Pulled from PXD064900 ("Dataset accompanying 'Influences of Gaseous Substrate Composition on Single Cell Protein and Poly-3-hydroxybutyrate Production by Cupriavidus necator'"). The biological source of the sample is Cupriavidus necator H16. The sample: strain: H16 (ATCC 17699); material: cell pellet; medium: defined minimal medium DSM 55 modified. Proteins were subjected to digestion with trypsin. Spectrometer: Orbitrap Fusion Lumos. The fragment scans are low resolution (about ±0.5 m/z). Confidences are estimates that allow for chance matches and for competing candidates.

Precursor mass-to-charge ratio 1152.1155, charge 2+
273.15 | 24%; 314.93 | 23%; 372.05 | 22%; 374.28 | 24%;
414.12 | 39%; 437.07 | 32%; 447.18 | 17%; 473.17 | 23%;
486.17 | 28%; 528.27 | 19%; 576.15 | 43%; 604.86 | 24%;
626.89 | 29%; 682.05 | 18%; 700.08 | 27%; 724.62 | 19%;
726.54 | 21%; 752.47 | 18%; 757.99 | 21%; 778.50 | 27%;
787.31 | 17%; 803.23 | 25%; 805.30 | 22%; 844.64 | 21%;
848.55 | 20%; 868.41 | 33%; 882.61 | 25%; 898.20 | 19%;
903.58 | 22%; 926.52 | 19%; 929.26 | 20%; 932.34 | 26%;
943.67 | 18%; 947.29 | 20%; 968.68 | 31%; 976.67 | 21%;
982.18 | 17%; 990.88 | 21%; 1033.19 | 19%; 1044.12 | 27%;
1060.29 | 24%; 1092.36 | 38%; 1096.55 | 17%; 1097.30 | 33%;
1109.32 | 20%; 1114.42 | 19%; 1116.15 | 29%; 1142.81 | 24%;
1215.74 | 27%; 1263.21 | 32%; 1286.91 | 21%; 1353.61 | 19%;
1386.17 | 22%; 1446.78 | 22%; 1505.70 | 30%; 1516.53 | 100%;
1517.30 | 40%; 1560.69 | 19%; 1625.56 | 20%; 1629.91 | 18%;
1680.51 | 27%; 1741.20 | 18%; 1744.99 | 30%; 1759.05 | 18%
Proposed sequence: FLIVSNLATETPQSIITGNER [strong, 90%]
Monoisotopic mass: 2302.2169 Da
Intensity explained: 19%
Source protein: Glycine--tRNA ligase beta subunit (glyS, Q0KEA0)
Residues: 314-334
Organism: Cupriavidus necator
Residues whose order the peaks leave open: F1-I3, S5-N6, A8-E10, Q13-I16, T17-R21
Ions assigned: 374.28 (b3+), 473.17 (b4+), 576.15 (y5+), 787.31 (b7+), 1096.55 (y10-H2O+), 1114.42 (y10+), 1215.74 (y11+), 1286.91 (b12+), 1516.53 (y14+), 1629.91 (y15+)